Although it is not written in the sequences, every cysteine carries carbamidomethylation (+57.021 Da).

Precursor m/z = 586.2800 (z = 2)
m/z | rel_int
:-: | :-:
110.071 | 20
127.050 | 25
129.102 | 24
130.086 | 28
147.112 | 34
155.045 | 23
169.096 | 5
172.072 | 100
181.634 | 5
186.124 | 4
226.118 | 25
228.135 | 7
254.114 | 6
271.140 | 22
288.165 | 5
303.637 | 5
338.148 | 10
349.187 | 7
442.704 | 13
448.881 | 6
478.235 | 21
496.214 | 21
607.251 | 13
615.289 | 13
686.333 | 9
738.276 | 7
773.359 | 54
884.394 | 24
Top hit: GNVQSAHEAMK (confidence 99%)
Modified residues: none
Formula: C47H78N16O17S
Theoretical neutral mass: 1170.5452 Da
Precursor mass error: +0.2 ppm
Bonds covered: 8 of 10
Protein match: Eukaryotic translation initiation factor 3 subunit M (LOC118263919, A0A2H1VD71)
Organism: Spodoptera frugiperda
Order not fixed by the main ion series: G1-N2, A9-M10
Ions assigned:
110.071 imm H
129.102 y1-H2O
130.086 y1-NH3
147.112 y1
155.045 b2-NH3
172.072 b2
228.135 VQ internal
254.114 b3-NH3
271.140 b3
338.148 AHE internal
349.187 y3
442.704 y8-NH3++
478.235 y4
615.289 y5
686.333 y6
773.359 y7
884.394 y8-NH3

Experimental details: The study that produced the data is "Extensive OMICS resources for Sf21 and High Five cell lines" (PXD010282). The study covers Spodoptera frugiperda and Trichoplusia ni. Sample conditions: strain: Sf21; material: cells; extract: tryptic peptides, high pH reversed-phase prefractionated; method: MaxQuant Andromeda peak list, HCD FTMS. Protease for the digest: trypsin. Processing: isotope clusters collapsed and converted to charge 1; other peaks left as measured.